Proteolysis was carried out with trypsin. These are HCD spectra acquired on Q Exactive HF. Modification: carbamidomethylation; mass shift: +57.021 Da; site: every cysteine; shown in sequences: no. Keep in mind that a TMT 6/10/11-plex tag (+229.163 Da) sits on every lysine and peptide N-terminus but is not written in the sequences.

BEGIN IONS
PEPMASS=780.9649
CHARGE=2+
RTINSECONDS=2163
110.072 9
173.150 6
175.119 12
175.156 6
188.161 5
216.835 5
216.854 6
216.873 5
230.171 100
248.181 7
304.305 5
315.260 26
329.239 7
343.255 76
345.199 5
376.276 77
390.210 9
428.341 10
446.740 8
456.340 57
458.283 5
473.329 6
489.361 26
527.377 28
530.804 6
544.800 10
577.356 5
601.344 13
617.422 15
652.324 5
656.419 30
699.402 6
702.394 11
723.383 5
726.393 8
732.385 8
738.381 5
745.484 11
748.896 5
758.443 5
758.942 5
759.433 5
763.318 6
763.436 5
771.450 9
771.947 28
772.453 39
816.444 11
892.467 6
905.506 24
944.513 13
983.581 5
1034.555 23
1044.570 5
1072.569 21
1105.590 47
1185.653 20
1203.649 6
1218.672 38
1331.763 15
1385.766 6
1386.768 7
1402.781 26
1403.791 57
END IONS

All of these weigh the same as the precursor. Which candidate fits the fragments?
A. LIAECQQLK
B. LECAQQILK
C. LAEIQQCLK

A, LIAECQQLK.

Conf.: almost certain
Identified fragments:
- 230.171: intact tag
- 376.276: y1
- 343.255: b1
- 456.340: b2
- 1105.590: y7
- 772.453: precursor-NH3²⁺
- 1218.672: y8
- 656.419: b4
- 527.377: b3
- 489.361: y2
- 315.260: a1
- 905.506: y5
- 1034.555: y6
- 1072.569: b7
- 1185.653: b8
- 617.422: y3
- 944.513: b6
- 816.444: b5
- 745.484: y4
- 428.341: a2
- 1044.570: a7